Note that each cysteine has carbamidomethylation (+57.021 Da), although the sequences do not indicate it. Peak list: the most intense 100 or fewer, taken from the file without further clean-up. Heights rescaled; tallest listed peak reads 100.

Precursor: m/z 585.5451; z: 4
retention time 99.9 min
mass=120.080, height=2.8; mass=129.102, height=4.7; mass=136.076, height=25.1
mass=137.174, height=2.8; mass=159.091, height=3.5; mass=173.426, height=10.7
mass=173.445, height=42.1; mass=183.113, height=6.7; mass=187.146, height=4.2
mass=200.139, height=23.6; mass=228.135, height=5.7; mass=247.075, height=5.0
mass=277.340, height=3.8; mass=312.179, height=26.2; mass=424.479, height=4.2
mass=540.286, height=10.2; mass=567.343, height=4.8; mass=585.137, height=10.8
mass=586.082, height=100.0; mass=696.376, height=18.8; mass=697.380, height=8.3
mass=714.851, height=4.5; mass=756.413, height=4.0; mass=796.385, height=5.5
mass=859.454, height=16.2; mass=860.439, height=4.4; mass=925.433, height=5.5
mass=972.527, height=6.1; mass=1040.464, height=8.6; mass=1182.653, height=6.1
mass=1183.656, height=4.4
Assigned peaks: 136.076 Y immonium, 200.139 a2, 228.135 b2, 312.179 y2, 540.286 y4, 696.376 y6, 697.380 y6 isotope, 859.454 y7, 972.527 y8, 1182.653 y10, 1183.656 y10 isotope
Top candidate: NLYSQDNNHAPLLYGVLDHR
Assignment confidence: 90%
Modified residues: none
Monoisotopic mass: 2338.1454 Da
Explained intensity: 39%
Backbone bonds with an ion: 7 of 19
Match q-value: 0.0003
Observed mass: 2338.151 Da

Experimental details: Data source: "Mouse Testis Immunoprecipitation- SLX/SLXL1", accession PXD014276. Species of origin: Mus musculus. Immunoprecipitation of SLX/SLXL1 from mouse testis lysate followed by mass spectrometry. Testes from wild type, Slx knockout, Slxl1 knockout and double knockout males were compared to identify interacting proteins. Recorded for this sample: material: testis lysate; treatment: SLX/SLXL1 antibody immunoprecipitation. The proteins had been digested by trypsin. Fragmentation mode: HCD.